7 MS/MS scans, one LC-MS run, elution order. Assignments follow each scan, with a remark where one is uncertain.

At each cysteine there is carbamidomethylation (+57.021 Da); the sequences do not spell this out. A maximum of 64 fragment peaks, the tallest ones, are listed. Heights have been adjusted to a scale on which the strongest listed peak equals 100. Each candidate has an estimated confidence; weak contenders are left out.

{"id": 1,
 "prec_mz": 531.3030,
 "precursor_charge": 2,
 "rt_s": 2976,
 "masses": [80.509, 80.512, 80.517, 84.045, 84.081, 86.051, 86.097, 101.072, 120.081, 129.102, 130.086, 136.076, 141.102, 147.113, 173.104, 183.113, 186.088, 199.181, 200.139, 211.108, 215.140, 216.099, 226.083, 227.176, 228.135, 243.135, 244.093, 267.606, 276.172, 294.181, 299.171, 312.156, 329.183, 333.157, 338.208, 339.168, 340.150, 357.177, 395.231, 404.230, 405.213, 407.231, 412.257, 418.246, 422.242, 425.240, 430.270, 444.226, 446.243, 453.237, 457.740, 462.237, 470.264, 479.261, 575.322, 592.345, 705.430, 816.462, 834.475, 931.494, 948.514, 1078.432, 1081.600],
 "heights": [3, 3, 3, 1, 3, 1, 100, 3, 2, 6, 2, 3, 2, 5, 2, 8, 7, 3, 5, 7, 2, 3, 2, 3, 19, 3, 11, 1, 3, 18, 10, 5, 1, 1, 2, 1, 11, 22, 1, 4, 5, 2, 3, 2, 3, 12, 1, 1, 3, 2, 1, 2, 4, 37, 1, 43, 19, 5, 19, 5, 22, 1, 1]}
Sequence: INELLGQFK (prob. 99%)
Calculated mass: 1060.5917 Da; Share of listed intensity explained: 89%; Neutral mass: 1060.591 Da; Residues whose order the peaks leave open: none
Fragment assignments: 86.097 [imm. L/I], 592.345 [y5], 479.261 [y4], 357.177 [b3], 948.514 [y8], 705.430 [y6], 834.475 [y7], 228.135 [b2], 294.181 [y2], 244.093 [int NE], 340.150 [b3-NH3], 299.171 [int LGQ], 186.088 [int GQ], 211.108 [b2-NH3], 129.102 [y1-H2O], 816.462 [y7-H2O], 405.213 [y3-NH3], 147.113 [y1], 931.494 [y8-NH3], 200.139 [a2], 404.230 [y3-H2O], 470.264 [b4], 101.072 [imm. Q], 422.242 [y3], 446.243 [int LGQF], 276.172 [y2-H2O], 412.257 [int LLGQ], 199.181 [int LL-CO], 227.176 [int LL], 216.099 [int NE-CO], 84.081 [imm. K-NH3], 243.135 [int EL], 120.081 [imm. F], 226.083 [int NE-H2O], 215.140 [int EL-CO], 130.086 [y1-NH3], 462.237 [y4-NH3], 453.237 [b4-NH3], 339.168 [b3-H2O], 329.183 [a3], 575.322 [y5-NH3], 333.157 [int GQF], 84.045 [imm. E-H2O]

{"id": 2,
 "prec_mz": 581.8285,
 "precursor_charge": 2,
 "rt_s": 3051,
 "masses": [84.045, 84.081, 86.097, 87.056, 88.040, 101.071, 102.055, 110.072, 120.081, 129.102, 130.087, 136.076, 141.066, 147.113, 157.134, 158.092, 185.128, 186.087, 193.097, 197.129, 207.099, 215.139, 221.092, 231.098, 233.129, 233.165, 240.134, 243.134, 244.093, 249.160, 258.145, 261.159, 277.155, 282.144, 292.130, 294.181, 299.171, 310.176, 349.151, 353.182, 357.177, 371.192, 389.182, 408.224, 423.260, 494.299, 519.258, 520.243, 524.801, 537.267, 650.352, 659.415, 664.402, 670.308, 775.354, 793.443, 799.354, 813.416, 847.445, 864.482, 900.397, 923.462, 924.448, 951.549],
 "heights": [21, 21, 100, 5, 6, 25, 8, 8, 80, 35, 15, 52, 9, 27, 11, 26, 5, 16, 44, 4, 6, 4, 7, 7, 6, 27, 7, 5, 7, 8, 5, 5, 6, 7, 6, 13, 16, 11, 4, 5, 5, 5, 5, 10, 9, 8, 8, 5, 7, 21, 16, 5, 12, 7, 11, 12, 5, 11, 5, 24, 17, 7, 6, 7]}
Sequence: NALAEGIALYK (prob. 99%)
Calculated mass: 1161.6394 Da; Share of listed intensity explained: 49%; Neutral mass: 1161.642 Da; Residues whose order the peaks leave open: G6-I7
Fragment assignments: 86.097 [imm. L/I], 136.076 [imm. Y], 129.102 [y1-H2O], 147.113 [y1], 158.092 [a2], 864.482 [y8], 84.045 [imm. E-H2O], 84.081 [imm. K-NH3], 186.087 [b2], 299.171 [b3], 130.087 [y1-NH3], 793.443 [y7], 664.402 [y6], 310.176 [y2], 423.260 [y3], 494.299 [y4], 102.055 [imm. E], 282.144 [b3-NH3], 524.801 [y10(2+)], 371.192 [int LAEG], 353.182 [b4-NH3], 87.056 [a1]

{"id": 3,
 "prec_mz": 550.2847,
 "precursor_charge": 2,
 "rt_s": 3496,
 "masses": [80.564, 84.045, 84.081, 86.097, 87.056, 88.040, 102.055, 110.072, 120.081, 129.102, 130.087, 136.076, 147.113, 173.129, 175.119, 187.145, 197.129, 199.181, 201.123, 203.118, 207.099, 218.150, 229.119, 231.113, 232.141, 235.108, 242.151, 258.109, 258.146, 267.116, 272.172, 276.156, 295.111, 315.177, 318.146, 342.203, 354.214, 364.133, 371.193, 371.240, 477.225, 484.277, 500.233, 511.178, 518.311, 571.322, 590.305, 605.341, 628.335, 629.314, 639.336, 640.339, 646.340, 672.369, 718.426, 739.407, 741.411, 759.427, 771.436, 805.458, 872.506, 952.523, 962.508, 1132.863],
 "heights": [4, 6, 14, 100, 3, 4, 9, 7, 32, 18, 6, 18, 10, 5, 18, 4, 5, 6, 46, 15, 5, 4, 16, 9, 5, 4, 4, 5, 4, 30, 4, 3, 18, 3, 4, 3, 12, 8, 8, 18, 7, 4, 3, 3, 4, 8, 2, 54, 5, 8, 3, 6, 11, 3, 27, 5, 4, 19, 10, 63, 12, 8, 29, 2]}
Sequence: M[+15.9949]FSISFPVR (prob. 99%)
Calculated mass: 1098.5532 Da; Share of listed intensity explained: 58%; Neutral mass: 1098.555 Da; Residues whose order the peaks leave open: P7-V8
Fragment assignments: 86.097 [imm. L/I], 805.458 [y7], 605.341 [y5], 201.123 [int SI], 120.081 [imm. F], 267.116 [a2], 718.426 [y6], 295.111 [b2], 175.119 [y1], 371.240 [y3], 354.214 [y3-NH3], 231.113 [b2-CH4SO], 364.133 [b3-H2O], 952.523 [y8], 197.129 [int PV], 173.129 [int SI-CO], 518.311 [y4], 318.146 [b3-CH4SO], 235.108 [int FS]

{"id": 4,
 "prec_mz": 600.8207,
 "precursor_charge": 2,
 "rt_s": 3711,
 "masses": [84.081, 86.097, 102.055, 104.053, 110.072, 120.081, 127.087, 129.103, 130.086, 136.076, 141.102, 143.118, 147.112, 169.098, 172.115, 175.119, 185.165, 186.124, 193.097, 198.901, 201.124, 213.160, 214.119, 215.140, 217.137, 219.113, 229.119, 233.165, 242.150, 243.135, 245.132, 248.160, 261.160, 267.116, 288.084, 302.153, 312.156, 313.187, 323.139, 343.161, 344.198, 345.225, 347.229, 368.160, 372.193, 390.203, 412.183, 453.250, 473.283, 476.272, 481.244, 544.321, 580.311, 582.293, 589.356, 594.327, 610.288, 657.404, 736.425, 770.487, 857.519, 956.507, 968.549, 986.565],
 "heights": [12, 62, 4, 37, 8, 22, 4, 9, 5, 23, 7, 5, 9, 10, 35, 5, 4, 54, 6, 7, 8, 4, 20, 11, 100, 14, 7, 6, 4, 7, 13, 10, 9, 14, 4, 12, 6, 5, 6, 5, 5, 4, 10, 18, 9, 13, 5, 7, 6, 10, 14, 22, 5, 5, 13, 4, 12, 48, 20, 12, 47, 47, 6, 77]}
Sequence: MLGYFLEVTK (prob. 99%)
Calculated mass: 1199.6260 Da; Share of listed intensity explained: 47%; Neutral mass: 1199.627 Da; Residues whose order the peaks leave open: M1-L2
Fragment assignments: 217.137 [a2], 86.097 [imm. L/I], 956.507 [y8], 104.053 [imm. M], 136.076 [imm. Y], 120.081 [imm. F], 736.425 [y6], 368.160 [int GYF], 481.244 [int LGYF], 589.356 [y5], 245.132 [b2], 390.203 [int FLE], 84.081 [imm. K-NH3], 302.153 [b3], 476.272 [y4], 347.229 [y3], 248.160 [y2], 372.193 [int FLE-H2O], 129.103 [y1-H2O], 147.112 [y1], 130.086 [y1-NH3], 102.055 [imm. E]
Likely interfering peptide: NVESIIAQLGR [z=2] - 175.119 [y1], 214.119 [b2], 343.161 [b3], 345.225 [y3], 473.283 [y4], 544.321 [y5], 657.404 [y6], 770.487 [y7], 857.519 [y8], 986.565 [y9]

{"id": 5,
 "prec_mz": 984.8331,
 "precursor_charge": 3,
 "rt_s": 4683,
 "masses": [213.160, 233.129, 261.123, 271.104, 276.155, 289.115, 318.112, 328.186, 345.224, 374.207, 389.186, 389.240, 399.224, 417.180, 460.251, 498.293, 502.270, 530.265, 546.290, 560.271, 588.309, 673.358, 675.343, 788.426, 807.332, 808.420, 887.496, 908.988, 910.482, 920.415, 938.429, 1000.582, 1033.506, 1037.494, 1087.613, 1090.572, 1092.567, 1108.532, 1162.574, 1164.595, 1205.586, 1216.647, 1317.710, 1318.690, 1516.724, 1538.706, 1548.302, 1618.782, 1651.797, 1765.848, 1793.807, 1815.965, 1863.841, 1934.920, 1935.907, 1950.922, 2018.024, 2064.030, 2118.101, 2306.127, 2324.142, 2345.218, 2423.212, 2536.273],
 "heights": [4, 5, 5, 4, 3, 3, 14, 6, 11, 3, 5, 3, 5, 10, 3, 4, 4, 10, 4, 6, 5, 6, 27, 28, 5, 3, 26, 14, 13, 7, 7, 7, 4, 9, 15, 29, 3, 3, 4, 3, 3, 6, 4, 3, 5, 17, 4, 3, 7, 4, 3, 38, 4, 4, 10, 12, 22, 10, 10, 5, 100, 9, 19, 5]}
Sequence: AMDVLVPYLGEIIGGSEREDNYAALEK (prob. 90%)
Calculated mass: 2951.4586 Da; Share of listed intensity explained: 38%; Neutral mass: 2951.477 Da; Residues whose order the peaks leave open: A1-D3, P7-Y8, L9-I12, G14-D20, N21-A24, E26-K27
Fragment assignments: 2324.142 [y21], 2423.212 [y22], 1538.706 [y14], 318.112 [b3], 417.180 [b4], 2064.030 [y19], 530.265 [b5], 1651.797 [y15], 328.186 [int DVL], 673.358 [int PYLGEI], 560.271 [int PYLGE], 2536.273 [y23], 2306.127 [y21-H2O], 389.186 [a4], 1162.574 [y21(2+)], 502.270 [a5], 276.155 [y2], 374.207 [int PYL], 389.240 [y3], 808.420 [y7]
Likely interfering peptide: ILPGYSFNGTIVAGEDTESLVLSQDGIR [z=3] - 345.224 [y3], 460.251 [y4], 588.309 [y5], 675.343 [y6], 788.426 [y7], 887.496 [y8], 1000.582 [y9], 1087.613 [y10], 1216.647 [y11], 1317.710 [y12], 1618.782 [y15]

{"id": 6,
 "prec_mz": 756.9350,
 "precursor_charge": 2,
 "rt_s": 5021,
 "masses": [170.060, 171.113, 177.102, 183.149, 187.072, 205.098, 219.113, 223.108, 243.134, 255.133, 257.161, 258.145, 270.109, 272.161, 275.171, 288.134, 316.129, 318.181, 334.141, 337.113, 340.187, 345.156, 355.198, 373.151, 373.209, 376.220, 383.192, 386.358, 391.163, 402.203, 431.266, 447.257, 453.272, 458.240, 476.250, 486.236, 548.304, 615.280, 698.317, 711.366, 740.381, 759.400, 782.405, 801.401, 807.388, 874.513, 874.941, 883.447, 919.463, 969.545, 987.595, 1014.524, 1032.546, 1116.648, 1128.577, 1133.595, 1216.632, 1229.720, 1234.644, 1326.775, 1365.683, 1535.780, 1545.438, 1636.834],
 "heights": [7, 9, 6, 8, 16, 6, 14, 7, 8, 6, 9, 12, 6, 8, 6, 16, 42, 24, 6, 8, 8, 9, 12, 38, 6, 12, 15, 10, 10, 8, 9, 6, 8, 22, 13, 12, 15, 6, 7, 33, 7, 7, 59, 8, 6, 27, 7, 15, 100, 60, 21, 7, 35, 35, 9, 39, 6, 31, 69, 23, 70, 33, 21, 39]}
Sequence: WPIEIFQTLLPR (prob. 90%)
Calculated mass: 1511.8500 Da; Share of listed intensity explained: 11%; Neutral mass: 1511.855 Da; Residues whose order the peaks leave open: F6-R12
Fragment assignments: 1116.648 [y9], 1229.720 [y10], 874.513 [y7], 1326.775 [y11], 987.595 [y8]
Likely interfering peptide: EGFGIETGLMTTIHAYTATQK [z=3] - 187.072 [b2], 275.171 [y2], 334.141 [b3], 376.220 [y3], 391.163 [b4], 447.257 [y4], 548.304 [y5], 711.366 [y6], 782.405 [y7], 919.463 [y8], 1032.546 [y9], 1133.595 [y10], 1234.644 [y11], 1365.683 [y12], 1535.780 [y14], 1636.834 [y15]

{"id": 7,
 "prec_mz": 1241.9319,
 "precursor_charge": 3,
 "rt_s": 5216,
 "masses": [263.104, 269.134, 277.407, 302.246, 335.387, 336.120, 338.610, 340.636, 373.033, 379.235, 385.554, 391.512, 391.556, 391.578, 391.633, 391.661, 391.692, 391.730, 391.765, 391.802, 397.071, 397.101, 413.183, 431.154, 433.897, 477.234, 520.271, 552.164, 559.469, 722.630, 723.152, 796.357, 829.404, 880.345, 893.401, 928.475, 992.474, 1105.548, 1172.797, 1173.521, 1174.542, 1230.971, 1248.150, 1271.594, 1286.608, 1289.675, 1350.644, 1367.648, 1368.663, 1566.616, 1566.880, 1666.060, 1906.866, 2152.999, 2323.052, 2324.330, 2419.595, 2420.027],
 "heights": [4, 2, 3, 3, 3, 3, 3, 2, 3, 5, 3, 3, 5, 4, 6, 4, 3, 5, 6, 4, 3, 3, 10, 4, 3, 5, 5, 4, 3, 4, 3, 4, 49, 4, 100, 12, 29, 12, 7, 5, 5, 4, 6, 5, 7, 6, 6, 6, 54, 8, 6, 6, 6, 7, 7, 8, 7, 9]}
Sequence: FDLTPPALFTGDNMEISNNDIEALIVPM[+15.9949]ETSQGK (prob. 60%); else something unlisted (prob. 40%)
Neutral mass: 3722.774 Da
Fragment assignments: 893.401 [y8], 829.404 [y8-CH4SO], 992.474 [y9], 1105.548 [y10], 928.475 [y9-CH4SO], 1289.675 [y12], 379.235 [int PPAL], 477.234 [b4], 520.271 [y5], 431.154 [int SNND], 263.104 [b2], 796.357 [y7]

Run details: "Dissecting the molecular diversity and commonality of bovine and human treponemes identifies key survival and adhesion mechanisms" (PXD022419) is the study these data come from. Conditions of this sample: organism: Treponema phagedenis; material: cell pellet. The proteins underwent trypsin digestion. Source instrument: Q Exactive.